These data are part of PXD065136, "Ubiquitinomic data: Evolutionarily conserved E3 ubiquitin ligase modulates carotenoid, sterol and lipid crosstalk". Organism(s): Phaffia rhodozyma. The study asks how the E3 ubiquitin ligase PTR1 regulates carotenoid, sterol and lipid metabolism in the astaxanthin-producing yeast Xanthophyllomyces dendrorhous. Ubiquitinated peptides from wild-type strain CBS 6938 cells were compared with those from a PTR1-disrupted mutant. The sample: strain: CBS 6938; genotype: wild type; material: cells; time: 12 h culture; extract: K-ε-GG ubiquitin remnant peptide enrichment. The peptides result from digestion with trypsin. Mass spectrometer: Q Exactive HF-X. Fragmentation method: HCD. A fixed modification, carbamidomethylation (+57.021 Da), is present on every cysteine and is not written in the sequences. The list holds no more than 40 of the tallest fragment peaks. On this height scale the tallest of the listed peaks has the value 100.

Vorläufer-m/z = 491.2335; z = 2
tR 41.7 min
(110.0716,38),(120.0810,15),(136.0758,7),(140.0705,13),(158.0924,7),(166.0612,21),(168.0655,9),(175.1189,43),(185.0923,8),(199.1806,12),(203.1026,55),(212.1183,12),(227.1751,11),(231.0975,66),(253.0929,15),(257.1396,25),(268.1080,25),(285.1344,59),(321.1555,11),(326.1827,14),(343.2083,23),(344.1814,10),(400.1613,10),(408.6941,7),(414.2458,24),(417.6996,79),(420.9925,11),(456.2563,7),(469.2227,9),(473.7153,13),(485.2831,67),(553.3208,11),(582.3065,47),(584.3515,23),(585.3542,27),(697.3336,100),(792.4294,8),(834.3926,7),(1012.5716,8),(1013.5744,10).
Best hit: FHDLMYR, probability 99%
PTMs: none | Elemental formula: C45H64N12O11S | Monoisotopic mass: 980.4538 Da | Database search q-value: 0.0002 | Source protein: Extracellular metalloproteinase (A0A0F7SER1) | Residues: 531-537 | Observed mass: 980.452 Da | Residues whose order the peaks leave open: M5-Y6
Peak assignments:
175.1189 → y1 +R
469.2227 → y3 +MY
582.3065 → y4 +L
697.3336 → y5 +D
834.3926 → y6 +H
417.6996 → y6^2+
285.1344 → b2 +FH
400.1613 → b3 +D
158.0924 → y1-NH3
321.1555 → y2-NH3
408.6941 → y6-H2O^2+
257.1396 → a2
253.0929 → internal HD
110.0716 → immonium H
120.0810 → immonium F
136.0758 → immonium Y